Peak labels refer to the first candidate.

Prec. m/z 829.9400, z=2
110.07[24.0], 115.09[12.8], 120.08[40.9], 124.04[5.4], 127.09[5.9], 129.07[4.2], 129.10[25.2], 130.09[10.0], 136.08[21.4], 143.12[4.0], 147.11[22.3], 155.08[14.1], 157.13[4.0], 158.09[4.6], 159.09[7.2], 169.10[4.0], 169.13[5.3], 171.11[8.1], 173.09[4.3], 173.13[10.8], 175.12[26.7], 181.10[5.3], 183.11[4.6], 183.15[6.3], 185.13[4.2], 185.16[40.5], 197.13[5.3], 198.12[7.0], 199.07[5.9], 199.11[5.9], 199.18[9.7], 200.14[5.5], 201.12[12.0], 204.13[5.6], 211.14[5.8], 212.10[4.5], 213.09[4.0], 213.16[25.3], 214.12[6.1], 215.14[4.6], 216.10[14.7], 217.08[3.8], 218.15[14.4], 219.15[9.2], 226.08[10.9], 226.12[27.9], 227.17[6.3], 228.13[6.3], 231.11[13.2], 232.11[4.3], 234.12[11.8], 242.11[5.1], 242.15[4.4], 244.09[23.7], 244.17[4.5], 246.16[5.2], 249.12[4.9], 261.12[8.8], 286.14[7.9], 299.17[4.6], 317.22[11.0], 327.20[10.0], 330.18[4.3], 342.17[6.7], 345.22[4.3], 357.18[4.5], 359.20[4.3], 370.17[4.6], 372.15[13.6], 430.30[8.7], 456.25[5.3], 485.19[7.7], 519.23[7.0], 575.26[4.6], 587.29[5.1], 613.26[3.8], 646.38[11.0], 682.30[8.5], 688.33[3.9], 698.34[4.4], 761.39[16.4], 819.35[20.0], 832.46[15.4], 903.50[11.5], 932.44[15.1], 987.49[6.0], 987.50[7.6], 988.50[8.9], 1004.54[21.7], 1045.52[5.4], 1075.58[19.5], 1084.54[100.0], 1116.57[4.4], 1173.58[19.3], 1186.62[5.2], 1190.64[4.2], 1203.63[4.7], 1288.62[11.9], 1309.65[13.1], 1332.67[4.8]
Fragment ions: 129.10 [y1-H2O]; 130.09 [y1-NH3]; 147.11 [y1]; 159.09 [Imm-W]; 185.16 [a2]; 200.14 [y2-H2O]; 201.12 [y2-NH3]; 213.16 [b2]; 218.15 [y2]; 317.22 [y3]; 327.20 [b3]; 372.15 [internal NEQ]; 430.30 [y4]; 456.25 [b4]; 646.38 [y6]; 832.46 [y7]; 903.50 [y8]; 987.50 [y9-NH3]; 988.50 [y9-NH3 isotope]; 1004.54 [y9]; 1075.58 [y10]; 1186.62 [y11-NH3]; 1203.63 [y11]; 1332.67 [y12]
Match: LVNEQATAWSELVAK (99%)
Mods: none
Molecular formula: C74H119N19O24
Mass error: -1.3 ppm
Bonds covered: 12 of 14
Measured neutral mass: 1657.865 Da

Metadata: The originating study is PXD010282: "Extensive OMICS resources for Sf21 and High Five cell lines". Species in the dataset: Spodoptera frugiperda and Trichoplusia ni. Conditions of this sample: strain: Sf21; material: cells; extract: tryptic peptides, high pH reversed-phase prefractionated; method: MaxQuant Andromeda peak list, HCD FTMS. The enzyme used for digestion was trypsin. The software merged each recognised isotope cluster into one peak at charge 1.